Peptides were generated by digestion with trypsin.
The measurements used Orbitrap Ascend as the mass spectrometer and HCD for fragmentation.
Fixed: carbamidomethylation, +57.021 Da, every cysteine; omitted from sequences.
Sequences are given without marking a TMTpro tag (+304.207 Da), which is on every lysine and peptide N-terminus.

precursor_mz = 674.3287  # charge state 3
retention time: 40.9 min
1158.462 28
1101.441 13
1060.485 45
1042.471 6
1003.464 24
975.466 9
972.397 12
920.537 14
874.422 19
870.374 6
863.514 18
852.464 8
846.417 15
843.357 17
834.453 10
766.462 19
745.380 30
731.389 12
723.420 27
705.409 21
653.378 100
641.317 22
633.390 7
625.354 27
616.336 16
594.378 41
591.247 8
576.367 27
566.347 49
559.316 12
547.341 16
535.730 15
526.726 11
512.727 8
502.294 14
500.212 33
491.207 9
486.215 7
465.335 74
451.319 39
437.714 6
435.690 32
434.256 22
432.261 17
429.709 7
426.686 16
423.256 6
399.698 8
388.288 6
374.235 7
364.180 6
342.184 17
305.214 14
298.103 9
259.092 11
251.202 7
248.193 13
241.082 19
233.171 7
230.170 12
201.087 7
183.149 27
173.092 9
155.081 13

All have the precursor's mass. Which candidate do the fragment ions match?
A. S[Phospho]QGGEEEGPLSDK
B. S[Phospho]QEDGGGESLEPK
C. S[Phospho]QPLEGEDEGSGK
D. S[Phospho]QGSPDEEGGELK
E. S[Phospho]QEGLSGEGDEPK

A
Matched b and y fragment ions: 11 for A, 1 for B, 1 for C, 1 for D and 1 for E.

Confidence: firm
Peak annotations: 451.319 is y1 +K | 566.347 is y2 +D | 653.378 is y3 +S | 766.462 is y4 +L | 863.514 is y5 +P | 432.261 is y5 2+ | 920.537 is y6 +G | 843.357 is b5 | 972.397 is b6 +E | 1101.441 is b7 +E | 1158.462 is b8 +G | 423.256 is y5-H2O 2+ | 502.294 is b2-H3PO4 | 559.316 is b3-H3PO4 | 616.336 is b4-H3PO4 | 745.380 is b5-H3PO4 | 874.422 is b6-H3PO4 | 1003.464 is b7-H3PO4 | 1060.485 is b8-H3PO4 | 155.081 is int GP | 241.082 is int EE-H2O | 259.092 is int EE | 305.214 is whole tag